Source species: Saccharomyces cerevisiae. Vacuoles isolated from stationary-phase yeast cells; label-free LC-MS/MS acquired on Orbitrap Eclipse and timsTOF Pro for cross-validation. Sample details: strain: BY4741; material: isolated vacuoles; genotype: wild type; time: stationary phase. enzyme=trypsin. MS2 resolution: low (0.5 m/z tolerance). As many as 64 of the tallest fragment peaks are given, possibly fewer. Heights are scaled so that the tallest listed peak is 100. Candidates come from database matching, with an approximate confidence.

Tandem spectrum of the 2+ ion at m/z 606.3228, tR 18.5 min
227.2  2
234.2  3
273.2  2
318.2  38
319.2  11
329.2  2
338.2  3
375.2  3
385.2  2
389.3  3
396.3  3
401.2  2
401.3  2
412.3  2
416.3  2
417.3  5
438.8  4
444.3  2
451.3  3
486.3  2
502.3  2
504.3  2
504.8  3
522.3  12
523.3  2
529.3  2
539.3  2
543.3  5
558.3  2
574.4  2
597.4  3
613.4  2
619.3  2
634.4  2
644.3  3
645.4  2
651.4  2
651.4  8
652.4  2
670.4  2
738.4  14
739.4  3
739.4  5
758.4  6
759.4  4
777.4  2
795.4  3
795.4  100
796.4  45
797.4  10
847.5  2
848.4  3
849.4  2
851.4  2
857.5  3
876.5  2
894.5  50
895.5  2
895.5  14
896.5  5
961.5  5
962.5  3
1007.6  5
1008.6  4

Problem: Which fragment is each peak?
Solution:
338.2 → y2 +YR
451.3 → y3 +L
522.3 → y4 +A
651.4 → y5 +E
738.4 → y6 +S
795.4 → y7 +G
894.5 → y8 +V
1007.6 → y9 +L
318.2 → b3 +GFL
417.3 → b4 +V
777.4 → y7-18
543.3 → b6-18
389.3 → a4
597.4 → precursor-18^2
523.3 → y4 M+1
652.4 → y5 M+1
739.4 → y6 M+1
796.4 → y7 M+1
895.5 → y8 M+1

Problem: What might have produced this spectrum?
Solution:
#1 GFLVGSEALYR (99%)

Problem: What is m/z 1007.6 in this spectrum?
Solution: The signal at m/z 1007.6 is annotated y9: the last 9 residues (LVGSEALYR), charge 1+.

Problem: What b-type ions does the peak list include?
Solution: b3 and b4.

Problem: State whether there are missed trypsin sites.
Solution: Zero.